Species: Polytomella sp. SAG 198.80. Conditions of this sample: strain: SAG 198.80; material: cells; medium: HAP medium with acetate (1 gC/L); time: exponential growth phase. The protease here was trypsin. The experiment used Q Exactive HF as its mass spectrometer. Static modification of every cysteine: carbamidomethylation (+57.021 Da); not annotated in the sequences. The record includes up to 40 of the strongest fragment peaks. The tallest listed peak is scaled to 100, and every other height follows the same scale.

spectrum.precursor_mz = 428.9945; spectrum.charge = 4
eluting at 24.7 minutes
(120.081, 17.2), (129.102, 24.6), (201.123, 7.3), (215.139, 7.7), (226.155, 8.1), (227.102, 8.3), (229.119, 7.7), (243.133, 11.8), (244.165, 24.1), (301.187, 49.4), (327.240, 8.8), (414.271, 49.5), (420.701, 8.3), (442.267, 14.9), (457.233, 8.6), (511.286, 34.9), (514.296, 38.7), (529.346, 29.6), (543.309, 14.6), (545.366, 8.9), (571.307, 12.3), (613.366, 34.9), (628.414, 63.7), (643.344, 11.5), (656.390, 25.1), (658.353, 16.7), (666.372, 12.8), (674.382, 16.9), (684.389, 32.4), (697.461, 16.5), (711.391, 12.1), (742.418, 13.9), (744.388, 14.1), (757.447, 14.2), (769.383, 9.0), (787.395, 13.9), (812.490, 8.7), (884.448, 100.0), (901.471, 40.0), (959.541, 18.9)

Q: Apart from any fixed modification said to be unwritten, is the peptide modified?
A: No modification to report.

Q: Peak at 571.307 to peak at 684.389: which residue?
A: A difference of 113.082 is observed; it matches leucine or isoleucine (L/I), residue mass 113.084.

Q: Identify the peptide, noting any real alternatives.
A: KVVDELKPEFNLGPK
Est. probability: 99%

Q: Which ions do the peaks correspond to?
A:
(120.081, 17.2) [imm. F], (129.102, 24.6) [y_1-H2O+], (201.123, 7.3) [?], (215.139, 7.7) [int EL-CO], (226.155, 8.1) [y_2-H2O+], (227.102, 8.3) [int PE], (229.119, 7.7) [?], (243.133, 11.8) [int EL], (244.165, 24.1) [y_2+], (301.187, 49.4) [y_3+], (327.240, 8.8) [b_3+], (414.271, 49.5) [y_4+], (420.701, 8.3) [?], (442.267, 14.9) [b_4+], (457.233, 8.6) [?], (511.286, 34.9) [y_5-NH3+], (514.296, 38.7) [?], (529.346, 29.6) [?], (543.309, 14.6) [a_5+], (545.366, 8.9) [?], (571.307, 12.3) [b_5+], (613.366, 34.9) [?], (628.414, 63.7) [?], (643.344, 11.5) [?], (656.390, 25.1) [?], (658.353, 16.7) [y_6-NH3+], (666.372, 12.8) [b_6-H2O+], (674.382, 16.9) [?], (684.389, 32.4) [b_6+], (697.461, 16.5) [?], (711.391, 12.1) [?], (742.418, 13.9) [?], (744.388, 14.1) [?], (757.447, 14.2) [?], (769.383, 9.0) [?], (787.395, 13.9) [y_7-NH3+], (812.490, 8.7) [b_7+], (884.448, 100.0) [y_8-NH3+], (901.471, 40.0) [y_8+], (959.541, 18.9) [?]

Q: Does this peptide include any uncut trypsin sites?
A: The enzyme failed to cut after K1, giving a count of 1.

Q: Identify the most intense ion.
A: The identity of the m/z 884.448 peak is y_8-NH3+: the last 8 residues (PEFNLGPK), charge 1+ after loss of ammonia.